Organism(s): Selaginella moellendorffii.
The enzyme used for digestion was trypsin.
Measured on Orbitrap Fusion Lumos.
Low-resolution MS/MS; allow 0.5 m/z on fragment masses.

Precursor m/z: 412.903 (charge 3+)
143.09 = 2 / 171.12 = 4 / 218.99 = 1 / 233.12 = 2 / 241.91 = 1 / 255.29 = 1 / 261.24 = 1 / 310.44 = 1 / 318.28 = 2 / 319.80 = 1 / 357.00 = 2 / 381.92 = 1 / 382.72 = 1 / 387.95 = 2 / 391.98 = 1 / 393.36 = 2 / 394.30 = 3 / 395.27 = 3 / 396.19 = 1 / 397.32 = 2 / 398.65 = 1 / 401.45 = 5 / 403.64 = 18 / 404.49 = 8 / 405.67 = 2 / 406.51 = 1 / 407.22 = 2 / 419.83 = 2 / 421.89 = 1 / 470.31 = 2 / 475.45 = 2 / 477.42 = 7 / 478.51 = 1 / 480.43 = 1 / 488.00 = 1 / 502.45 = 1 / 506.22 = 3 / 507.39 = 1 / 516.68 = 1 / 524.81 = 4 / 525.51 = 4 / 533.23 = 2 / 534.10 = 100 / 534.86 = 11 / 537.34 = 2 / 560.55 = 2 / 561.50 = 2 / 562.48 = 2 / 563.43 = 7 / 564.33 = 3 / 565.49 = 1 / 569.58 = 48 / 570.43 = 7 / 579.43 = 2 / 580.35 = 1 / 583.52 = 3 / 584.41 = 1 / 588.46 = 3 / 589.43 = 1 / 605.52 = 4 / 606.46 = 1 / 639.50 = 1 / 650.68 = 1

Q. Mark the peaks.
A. 475.45 [y4]; 588.46 [y5 +L]; 477.42 [y8²⁺ +DHI]; 534.10 [y9²⁺ +I]; 569.58 [y10²⁺ +A]; 171.12 [b2 +VA]; 589.43 [y5 iso1]

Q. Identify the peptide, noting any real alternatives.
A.
#1 VAIDHILEAQK	95%

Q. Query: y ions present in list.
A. y4, y5, y8, y9 and y10.

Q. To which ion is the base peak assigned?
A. For m/z 534.10, the assignment is y9²⁺: the last 9 residues (IDHILEAQK), charge 2+.

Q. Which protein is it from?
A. trans-cinnamate 4-monooxygenase (C4H, F8QM89), residues 305 to 315; the same sequence is also encoded elsewhere (other genes: 2).

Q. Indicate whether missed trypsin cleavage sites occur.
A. Zero missed sites.